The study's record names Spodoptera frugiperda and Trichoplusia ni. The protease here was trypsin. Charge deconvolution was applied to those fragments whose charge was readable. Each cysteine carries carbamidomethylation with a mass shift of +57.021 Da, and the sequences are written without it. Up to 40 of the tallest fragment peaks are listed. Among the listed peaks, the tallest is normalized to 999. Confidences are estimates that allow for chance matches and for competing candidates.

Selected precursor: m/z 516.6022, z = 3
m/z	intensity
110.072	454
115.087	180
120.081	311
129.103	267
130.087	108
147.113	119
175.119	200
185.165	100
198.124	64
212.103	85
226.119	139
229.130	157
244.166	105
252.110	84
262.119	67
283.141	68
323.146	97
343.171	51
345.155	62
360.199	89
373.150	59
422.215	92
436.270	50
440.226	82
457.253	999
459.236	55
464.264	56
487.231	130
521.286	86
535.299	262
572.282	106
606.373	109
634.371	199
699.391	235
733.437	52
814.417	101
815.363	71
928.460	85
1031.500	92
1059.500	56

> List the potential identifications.
IVNHAVVNEDPNAR
P(correct): 0.99

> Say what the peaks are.
175.119: y1
360.199: y3
457.253: y4
229.130: y4^2
572.282: y5
815.363: y7
464.264: b4
535.299: b5
634.371: b6
733.437: b7
343.171: y3-17
440.226: y4-17
185.165: a2
436.270: a4
606.373: a6
212.103: internal PN
252.110: internal NH
283.141: internal PNA
323.146: internal NHA
422.215: internal VNHA
110.072: imm H

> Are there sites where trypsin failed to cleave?
No.

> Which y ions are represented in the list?
y1, y3, y4, y5 and y7.

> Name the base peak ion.
The ion at m/z 457.253 is y4, corresponding to the last 4 residues (PNAR), charge 1+.

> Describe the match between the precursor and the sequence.
With a calculated m/z of 516.6023, the error comes to -0.3 ppm.